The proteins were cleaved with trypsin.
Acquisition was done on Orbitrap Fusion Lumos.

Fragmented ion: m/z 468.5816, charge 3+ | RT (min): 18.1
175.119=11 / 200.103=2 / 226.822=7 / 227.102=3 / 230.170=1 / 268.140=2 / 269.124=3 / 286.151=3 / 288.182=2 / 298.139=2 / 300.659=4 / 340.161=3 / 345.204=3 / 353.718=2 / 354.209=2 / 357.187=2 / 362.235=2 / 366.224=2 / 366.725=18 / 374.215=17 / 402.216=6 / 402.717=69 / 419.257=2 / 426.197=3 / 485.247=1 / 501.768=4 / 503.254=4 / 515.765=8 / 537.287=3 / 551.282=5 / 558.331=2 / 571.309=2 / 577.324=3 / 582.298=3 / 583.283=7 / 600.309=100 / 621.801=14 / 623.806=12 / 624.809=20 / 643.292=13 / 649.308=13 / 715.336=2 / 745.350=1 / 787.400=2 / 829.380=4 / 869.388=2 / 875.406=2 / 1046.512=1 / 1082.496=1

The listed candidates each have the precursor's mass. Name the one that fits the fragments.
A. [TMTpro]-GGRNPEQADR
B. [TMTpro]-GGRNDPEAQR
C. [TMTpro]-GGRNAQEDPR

(B)
For the b and y ions, the match counts are 7 for A, 14 for B and 7 for C.

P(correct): 99%
Interpreted peaks: 600.309 -> y5 | 402.717 -> b5 2+ | 374.215 -> y3 | 175.119 -> y1 | 515.765 -> b7 2+ | 583.283 -> y5-NH3 | 551.282 -> b8 2+ | 503.254 -> y4 | 300.659 -> y5 2+ | 829.380 -> y7 | 286.151 -> y2-NH3 | 582.298 -> y5-H2O | 345.204 -> b4 2+ | 227.102 -> int(PE) | 426.197 -> int(PEAQ) | 419.257 -> b2 | 288.182 -> b3 2+ | 558.331 -> b3-NH3 | 298.139 -> int(PEA) | 357.187 -> y3-NH3 | 787.400 -> b5-NH3 | 715.336 -> y6 | 200.103 -> int(AQ) | 362.235 -> b1 | 485.247 -> y4-H2O